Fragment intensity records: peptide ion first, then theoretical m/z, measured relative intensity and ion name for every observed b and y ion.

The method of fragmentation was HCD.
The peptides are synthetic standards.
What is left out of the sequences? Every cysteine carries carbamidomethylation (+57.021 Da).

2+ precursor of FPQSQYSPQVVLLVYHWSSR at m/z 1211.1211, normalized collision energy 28
175.119	45	y1
262.151	54	y2
349.183	248	y3
373.187	66	b3
460.219	43	b4
535.262	312	y4
588.278	290	b5
672.321	532	y5
751.341	362	b6
835.385	999	y6
838.373	438	b7
934.453	385	y7
981.515	59	y16++
1047.537	343	y8
1080.549	173	b18++
1089.061	150	y18++
1160.621	370	y9
1259.690	310	y10
1358.758	66	y11
1374.705	72	b12
1487.789	63	b13
1583.869	558	y13
1586.858	76	b14
1670.901	235	y14

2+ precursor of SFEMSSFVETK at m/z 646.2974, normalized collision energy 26
147.113	44	y1
235.108	765	b2
248.160	134	y2
364.150	540	b3
377.203	156	y3
399.206	21	y7++
464.726	8	y8++
476.271	113	y4
495.191	70	b4
529.247	41	y9++
582.223	38	b5
602.781	49	y10++
623.340	134	y5
669.255	7	b6
710.372	275	y6
797.404	740	y7
816.323	8	b7
915.392	13	b8
928.444	758	y8
1044.434	8	b9
1057.487	999	y9
1145.482	3	b10
1204.555	5	y10

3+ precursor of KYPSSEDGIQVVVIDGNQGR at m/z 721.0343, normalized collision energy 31
175.119	81	y1
232.140	33	y2
292.166	77	b2
360.199	20	y3
380.191	31	y7++
432.690	61	b8++
474.242	73	y4
489.232	42	b9++
528.793	29	y10++
531.263	823	y5
553.262	209	b10++
602.796	223	b11++
646.290	759	y6
652.330	41	b12++
759.374	999	y7
807.352	41	b7
815.920	31	b15++
858.443	985	y8
864.373	277	b8
957.511	388	y9
977.457	290	b9
1056.580	150	y10
1105.516	354	b10
1204.584	261	b11
1303.653	79	b12
1402.721	34	b13